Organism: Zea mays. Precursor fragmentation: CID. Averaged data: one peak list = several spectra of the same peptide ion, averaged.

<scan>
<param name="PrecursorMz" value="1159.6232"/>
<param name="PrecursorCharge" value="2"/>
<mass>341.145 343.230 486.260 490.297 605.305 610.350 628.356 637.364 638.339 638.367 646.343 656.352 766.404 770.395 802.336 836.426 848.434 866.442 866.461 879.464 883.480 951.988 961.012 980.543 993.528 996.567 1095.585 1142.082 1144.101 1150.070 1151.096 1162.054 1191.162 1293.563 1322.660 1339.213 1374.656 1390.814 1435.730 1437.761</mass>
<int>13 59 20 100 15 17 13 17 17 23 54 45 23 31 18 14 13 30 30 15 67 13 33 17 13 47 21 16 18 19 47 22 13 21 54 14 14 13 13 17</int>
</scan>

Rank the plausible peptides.
1) GELVSGLNLINNTNLEFFPVK: 99%

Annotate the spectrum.
y(3) +PVK 343.230, y(4) +F 490.297, y(5) +F 637.364, y(6) +E 766.404, y(8) +NL 993.528, y(11) +NNT 1322.660, y(12) +I 1435.730, b(7) 656.352, b(8) +N 770.395, b(9) +L 883.480, b(10) +I 996.567, y(17)-NH3²⁺ 951.988, b(7)-H2O 638.339, a(7) 628.356, precursor-NH3²⁺ 1151.096

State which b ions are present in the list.
b7, b8, b9 and b10.